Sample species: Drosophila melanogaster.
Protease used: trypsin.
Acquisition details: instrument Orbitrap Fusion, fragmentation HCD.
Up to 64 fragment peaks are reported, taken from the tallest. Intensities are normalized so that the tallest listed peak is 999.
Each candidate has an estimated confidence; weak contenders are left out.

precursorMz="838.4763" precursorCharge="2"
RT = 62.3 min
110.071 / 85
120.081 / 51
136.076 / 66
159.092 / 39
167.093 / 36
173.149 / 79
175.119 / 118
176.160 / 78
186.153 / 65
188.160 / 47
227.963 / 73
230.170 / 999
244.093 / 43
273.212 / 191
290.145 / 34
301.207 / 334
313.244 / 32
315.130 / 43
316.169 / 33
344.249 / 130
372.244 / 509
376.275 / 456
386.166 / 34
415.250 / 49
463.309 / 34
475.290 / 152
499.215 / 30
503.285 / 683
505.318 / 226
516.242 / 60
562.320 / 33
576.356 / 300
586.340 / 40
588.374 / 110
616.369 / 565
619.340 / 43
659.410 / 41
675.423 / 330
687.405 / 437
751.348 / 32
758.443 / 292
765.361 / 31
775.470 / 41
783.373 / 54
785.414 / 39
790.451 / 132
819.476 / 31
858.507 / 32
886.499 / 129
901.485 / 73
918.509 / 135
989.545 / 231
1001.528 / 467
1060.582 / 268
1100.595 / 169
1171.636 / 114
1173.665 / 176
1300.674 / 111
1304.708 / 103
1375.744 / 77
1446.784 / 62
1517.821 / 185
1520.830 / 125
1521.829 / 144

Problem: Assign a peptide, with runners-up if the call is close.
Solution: [TMT6plex]-AAMLAAQDVAEK[TMT6plex]
Confidence in the match: 99%

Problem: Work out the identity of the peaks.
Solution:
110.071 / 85 ?
120.081 / 51 ?
136.076 / 66 ?
159.092 / 39 ?
167.093 / 36 ?
173.149 / 79 ?
175.119 / 118 ?
176.160 / 78 ?
186.153 / 65 ?
188.160 / 47 ?
227.963 / 73 ?
230.170 / 999 whole tag
244.093 / 43 QD internal
273.212 / 191 a_1
290.145 / 34 ?
301.207 / 334 b_1
313.244 / 32 ?
315.130 / 43 AQD internal
316.169 / 33 AML internal
344.249 / 130 a_2
372.244 / 509 b_2
376.275 / 456 y_1
386.166 / 34 AAQD internal
415.250 / 49 ?
463.309 / 34 ?
475.290 / 152 a_3
499.215 / 30 ?
503.285 / 683 b_3
505.318 / 226 y_2
516.242 / 60 ?
562.320 / 33 ?
576.356 / 300 y_3
586.340 / 40 ?
588.374 / 110 a_4
616.369 / 565 b_4
619.340 / 43 ?
659.410 / 41 a_5
675.423 / 330 y_4
687.405 / 437 b_5
751.348 / 32 ?
758.443 / 292 b_6
765.361 / 31 ?
775.470 / 41 ?
783.373 / 54 ?
785.414 / 39 ?
790.451 / 132 y_5
819.476 / 31 ?
858.507 / 32 a_7
886.499 / 129 b_7
901.485 / 73 y_6-NH3
918.509 / 135 y_6
989.545 / 231 y_7
1001.528 / 467 b_8
1060.582 / 268 y_8
1100.595 / 169 b_9
1171.636 / 114 b_10
1173.665 / 176 y_9
1300.674 / 111 b_11
1304.708 / 103 y_10
1375.744 / 77 y_11
1446.784 / 62 ?
1517.821 / 185 ?
1520.830 / 125 ?
1521.829 / 144 ?

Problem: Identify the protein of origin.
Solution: Small ribosomal subunit protein uS11A (RpS14a, C0HKA0), residues 73 to 84.

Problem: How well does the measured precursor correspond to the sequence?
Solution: Theory gives m/z 838.4763; the error is then 0.0 ppm.